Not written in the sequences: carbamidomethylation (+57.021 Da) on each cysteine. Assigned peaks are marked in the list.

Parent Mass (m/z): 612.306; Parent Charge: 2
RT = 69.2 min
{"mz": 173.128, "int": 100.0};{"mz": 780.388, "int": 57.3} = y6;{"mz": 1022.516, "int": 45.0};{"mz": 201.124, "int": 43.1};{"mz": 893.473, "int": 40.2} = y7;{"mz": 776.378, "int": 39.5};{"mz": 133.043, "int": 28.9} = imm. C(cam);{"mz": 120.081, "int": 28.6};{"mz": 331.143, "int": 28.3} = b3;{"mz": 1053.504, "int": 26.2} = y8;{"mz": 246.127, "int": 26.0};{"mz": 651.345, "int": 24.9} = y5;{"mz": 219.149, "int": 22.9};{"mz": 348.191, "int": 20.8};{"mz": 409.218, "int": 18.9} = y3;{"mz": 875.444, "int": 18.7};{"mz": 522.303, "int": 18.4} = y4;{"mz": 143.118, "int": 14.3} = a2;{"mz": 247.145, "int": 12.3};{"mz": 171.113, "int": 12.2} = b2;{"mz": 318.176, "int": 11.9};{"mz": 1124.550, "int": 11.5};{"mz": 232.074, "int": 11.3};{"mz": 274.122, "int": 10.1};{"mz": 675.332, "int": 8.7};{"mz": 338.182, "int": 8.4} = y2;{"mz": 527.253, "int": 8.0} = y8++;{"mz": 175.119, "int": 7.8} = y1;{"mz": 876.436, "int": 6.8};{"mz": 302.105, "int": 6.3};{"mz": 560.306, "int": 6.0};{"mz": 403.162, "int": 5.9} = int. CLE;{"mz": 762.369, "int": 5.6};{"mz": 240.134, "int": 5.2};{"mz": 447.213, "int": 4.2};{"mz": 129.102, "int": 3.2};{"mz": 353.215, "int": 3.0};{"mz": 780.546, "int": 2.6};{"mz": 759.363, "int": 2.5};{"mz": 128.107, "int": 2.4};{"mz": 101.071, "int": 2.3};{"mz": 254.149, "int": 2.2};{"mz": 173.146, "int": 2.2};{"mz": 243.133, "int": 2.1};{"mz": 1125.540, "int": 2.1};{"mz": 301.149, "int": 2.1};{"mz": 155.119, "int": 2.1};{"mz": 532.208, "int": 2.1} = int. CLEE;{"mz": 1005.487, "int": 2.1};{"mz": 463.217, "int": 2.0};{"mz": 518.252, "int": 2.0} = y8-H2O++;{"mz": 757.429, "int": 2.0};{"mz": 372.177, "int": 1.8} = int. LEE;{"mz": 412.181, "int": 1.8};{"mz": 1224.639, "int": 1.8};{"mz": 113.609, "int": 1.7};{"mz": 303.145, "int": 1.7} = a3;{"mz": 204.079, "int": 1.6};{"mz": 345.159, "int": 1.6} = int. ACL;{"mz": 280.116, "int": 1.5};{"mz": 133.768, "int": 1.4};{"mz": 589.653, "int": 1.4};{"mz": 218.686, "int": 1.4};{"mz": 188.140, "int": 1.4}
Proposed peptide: VACLEEIAYR (99%)
Mods: only the fixed ones; Chemical formula: C53H86N14O17S; Monoisotopic mass: 1222.6016 Da; Matched intensity: 38%; Bonds covered: 8 of 9; Protein match: Glucose-1-phosphate thymidylyltransferase (BSQ49_04010, A0A3Q8C975); Neutral mass: 1222.597 Da
Another precursor seems to contribute: TVFVTDLENGK (2+), giving b2 201.124, y3 318.176, b3 348.191, y5 560.306, y6 675.332, y7 776.378, y8 875.444, y9 1022.516

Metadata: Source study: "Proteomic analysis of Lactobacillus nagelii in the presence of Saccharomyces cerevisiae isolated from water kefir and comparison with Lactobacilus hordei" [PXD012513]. Sample details: organism: Liquorilactobacillus hordei; strain: TMW 1.1822; material: whole culture cells; treatment: none (single culture); time: 10 hour; medium: water kefir medium. Proteolysis: trypsin. Instrument: Q Exactive HF, HCD.